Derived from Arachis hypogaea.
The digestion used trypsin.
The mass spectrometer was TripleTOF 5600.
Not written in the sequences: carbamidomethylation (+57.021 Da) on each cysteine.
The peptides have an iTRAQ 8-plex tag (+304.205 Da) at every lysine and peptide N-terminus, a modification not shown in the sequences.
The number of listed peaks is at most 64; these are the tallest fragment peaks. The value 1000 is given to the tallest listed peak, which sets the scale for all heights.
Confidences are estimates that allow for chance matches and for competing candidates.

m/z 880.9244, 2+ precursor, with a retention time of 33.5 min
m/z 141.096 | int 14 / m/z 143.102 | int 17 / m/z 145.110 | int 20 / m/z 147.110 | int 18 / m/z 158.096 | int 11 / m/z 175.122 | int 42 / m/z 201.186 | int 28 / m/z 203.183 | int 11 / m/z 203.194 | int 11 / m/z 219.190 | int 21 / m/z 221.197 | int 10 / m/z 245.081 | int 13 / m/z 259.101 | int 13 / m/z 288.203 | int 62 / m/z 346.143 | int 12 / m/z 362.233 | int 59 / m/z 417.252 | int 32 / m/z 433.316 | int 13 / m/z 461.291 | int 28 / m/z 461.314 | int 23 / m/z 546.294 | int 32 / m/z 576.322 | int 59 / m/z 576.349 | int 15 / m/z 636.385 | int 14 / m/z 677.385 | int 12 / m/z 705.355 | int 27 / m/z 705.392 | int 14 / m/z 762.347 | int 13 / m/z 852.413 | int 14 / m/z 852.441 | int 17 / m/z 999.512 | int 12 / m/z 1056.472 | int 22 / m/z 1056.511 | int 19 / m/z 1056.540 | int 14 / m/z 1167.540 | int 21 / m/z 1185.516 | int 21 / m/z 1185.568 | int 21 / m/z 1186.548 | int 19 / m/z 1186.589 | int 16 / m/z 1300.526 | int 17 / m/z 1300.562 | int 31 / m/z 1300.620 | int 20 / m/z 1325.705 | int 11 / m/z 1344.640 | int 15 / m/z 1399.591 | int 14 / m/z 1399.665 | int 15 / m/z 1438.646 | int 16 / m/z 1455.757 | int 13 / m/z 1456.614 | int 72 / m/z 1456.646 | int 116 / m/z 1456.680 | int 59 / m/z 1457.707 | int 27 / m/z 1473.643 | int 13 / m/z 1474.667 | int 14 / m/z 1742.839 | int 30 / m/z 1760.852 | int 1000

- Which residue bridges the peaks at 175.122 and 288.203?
  The two peaks differ by 113.081; this matches leucine or isoleucine (L/I), residue mass 113.084.

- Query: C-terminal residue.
  Residue: arginine (R).

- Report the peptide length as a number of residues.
  Residue count: 12.

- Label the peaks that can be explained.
  175.12 = y1; 288.20 = y2; 417.25 = y3; 546.29 = y4; 1056.51 = y8; 1300.56 = y10; 1399.67 = y11; 362.23 = b1; 576.32 = b3; 852.44 = b5; 999.51 = b6; 1344.64 = b9; 1473.64 = b10; 1167.54 = y9-H2O

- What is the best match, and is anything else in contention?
  GVDEFFSEEEIR
How sure: very high

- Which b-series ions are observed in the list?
  b1, b3, b5, b6, b9 and b10.

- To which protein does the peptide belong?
  Calmodulin-binding protein 60 B (Ahy_B01g055097, A0A445AV84), residues 584 to 595; number of other genes with the same peptide: 1.